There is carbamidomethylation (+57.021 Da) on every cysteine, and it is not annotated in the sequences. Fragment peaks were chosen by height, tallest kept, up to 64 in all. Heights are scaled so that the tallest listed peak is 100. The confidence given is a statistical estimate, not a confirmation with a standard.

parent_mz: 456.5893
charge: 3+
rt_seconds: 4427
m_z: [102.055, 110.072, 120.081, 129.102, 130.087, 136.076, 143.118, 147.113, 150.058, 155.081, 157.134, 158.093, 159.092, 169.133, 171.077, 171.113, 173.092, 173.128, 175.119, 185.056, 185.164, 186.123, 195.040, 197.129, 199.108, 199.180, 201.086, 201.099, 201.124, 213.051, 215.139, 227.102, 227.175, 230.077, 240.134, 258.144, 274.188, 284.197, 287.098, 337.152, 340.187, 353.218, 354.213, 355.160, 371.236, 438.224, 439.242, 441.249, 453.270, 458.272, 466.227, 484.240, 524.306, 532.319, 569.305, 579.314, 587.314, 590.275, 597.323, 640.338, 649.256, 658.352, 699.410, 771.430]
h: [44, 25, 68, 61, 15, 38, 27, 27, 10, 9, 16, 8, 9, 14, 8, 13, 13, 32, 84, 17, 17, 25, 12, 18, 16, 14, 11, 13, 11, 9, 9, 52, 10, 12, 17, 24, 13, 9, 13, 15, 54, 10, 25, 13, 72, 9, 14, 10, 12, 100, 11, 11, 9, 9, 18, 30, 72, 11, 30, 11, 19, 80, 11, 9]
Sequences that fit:
  EKPELLAESPVR [almost certain]
Modified residues: none
Chemical formula: C60H102N16O20
Calculated mass: 1366.7456 Da
Precursor mass error: +0.3 ppm
Matched intensity: 61%
Backbone bonds with an ion: 9 of 11
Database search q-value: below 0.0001
Protein: signal-recognition-particle GTPase (LOC100782581, I1JQ35)
Species: Glycine max
Stretches of unproven order: E1-K2, P3-E4
Fragment assignments: 102.055 -> a1 | 158.093 -> y1-NH3 | 169.133 -> internal-PV-CO | 173.092 -> internal-AE-CO | 175.119 -> y1 | 186.123 -> y3²⁺ | 197.129 -> internal-PV | 199.108 -> internal-PE-CO | 199.180 -> internal-LL-CO | 201.086 -> internal-AE | 227.102 -> internal-PE | 227.175 -> internal-LL | 240.134 -> b2-H2O | 258.144 -> b2 | 274.188 -> y2 | 340.187 -> internal-PEL | 354.213 -> y3-NH3 | 371.236 -> y3 | 441.249 -> y4-NH3 | 453.270 -> internal-PELL | 458.272 -> y4 | 466.227 -> b4-H2O | 484.240 -> b4 | 524.306 -> internal-PELLA | 569.305 -> y5-H2O | 579.314 -> b5-H2O | 587.314 -> y5 | 597.323 -> b5 | 640.338 -> y6-H2O | 658.352 -> y6 | 771.430 -> y7

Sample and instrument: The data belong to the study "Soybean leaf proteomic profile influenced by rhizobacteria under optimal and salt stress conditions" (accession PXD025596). Biological source: Glycine max. Experimental condition: material: leaf; setting: growth chamber, vermiculite; time: 28 days after planting. Protease used: trypsin. Acquired on Q Exactive HF.